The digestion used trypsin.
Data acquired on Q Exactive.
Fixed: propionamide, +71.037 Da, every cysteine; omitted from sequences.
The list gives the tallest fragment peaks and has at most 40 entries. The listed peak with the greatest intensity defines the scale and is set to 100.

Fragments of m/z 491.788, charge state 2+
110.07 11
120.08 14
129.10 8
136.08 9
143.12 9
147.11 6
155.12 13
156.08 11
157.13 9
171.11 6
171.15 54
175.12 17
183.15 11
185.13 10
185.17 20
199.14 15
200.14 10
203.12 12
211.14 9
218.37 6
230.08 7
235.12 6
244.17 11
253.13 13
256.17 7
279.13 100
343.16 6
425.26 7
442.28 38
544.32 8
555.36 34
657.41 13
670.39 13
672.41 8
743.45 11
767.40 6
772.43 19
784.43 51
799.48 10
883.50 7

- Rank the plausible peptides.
  VVNDLPIGR (fairly confident); alternatively VVNDLPLGR (doubtful)

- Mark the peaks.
  171.15: a2+, 175.12: y1+, 199.14: b2+, 343.16: internal-NDL, 425.26: y4-NH3+, 442.28: y4+, 555.36: y5+, 670.39: y6+, 767.40: y7-NH3+, 784.43: y7+, 883.50: y8+

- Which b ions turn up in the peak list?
  b2.